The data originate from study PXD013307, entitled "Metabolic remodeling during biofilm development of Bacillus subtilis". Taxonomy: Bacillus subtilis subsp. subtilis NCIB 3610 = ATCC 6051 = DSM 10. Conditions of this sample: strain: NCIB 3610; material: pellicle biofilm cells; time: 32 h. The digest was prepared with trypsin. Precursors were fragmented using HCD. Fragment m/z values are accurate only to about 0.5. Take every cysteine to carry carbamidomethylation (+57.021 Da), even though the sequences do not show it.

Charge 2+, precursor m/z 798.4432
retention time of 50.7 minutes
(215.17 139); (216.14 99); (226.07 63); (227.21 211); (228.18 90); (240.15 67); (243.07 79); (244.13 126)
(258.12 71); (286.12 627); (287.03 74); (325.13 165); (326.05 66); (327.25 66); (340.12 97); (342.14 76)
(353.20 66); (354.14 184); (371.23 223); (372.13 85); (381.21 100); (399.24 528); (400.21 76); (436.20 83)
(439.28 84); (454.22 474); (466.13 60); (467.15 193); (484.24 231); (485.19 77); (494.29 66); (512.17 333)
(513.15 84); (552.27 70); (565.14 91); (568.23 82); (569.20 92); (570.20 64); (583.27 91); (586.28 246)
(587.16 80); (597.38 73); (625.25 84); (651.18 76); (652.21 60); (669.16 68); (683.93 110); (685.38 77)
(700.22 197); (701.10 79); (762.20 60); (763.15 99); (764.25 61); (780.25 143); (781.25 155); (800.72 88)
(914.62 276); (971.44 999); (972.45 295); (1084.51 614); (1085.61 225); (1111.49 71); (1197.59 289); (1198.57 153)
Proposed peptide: GDLLLIGDVNPGGTVR
Estimated confidence: 0.99
Modifications: none; Chemical formula: C69H118N20O23; Mass error: +2.5 ppm; Cleavages seen: 6 of 15; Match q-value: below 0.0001; Neutral mass: 1594.872 Da; Order not shown by the fragments: G1-L3, G7-V9, P11-R16
Fragment matches:
(215.17 139) ?; (216.14 99) ?; (226.07 63) ?; (227.21 211) ?; (228.18 90) ?; (240.15 67) ?; (243.07 79) ?; (244.13 126) ?
(258.12 71) a3; (286.12 627) b3; (287.03 74) ?; (325.13 165) ?; (326.05 66) ?; (327.25 66) ?; (340.12 97) ?; (342.14 76) ?
(353.20 66) ?; (354.14 184) ?; (371.23 223) a4; (372.13 85) ?; (381.21 100) b4-H2O; (399.24 528) b4; (400.21 76) ?; (436.20 83) ?
(439.28 84) ?; (454.22 474) ?; (466.13 60) ?; (467.15 193) ?; (484.24 231) a5; (485.19 77) ?; (494.29 66) b5-H2O; (512.17 333) b5
(513.15 84) b5 isotope; (552.27 70) ?; (565.14 91) ?; (568.23 82) y6-H2O; (569.20 92) y6-NH3; (570.20 64) ?; (583.27 91) ?; (586.28 246) y6
(587.16 80) y6 isotope; (597.38 73) a6; (625.25 84) b6; (651.18 76) ?; (652.21 60) ?; (669.16 68) ?; (683.93 110) ?; (685.38 77) ?
(700.22 197) y7; (701.10 79) y7 isotope; (762.20 60) ?; (763.15 99) ?; (764.25 61) ?; (780.25 143) ?; (781.25 155) ?; (800.72 88) ?
(914.62 276) ?; (971.44 999) y10; (972.45 295) y10 isotope; (1084.51 614) y11; (1085.61 225) y11 isotope; (1111.49 71) ?; (1197.59 289) y12; (1198.57 153) y12 isotope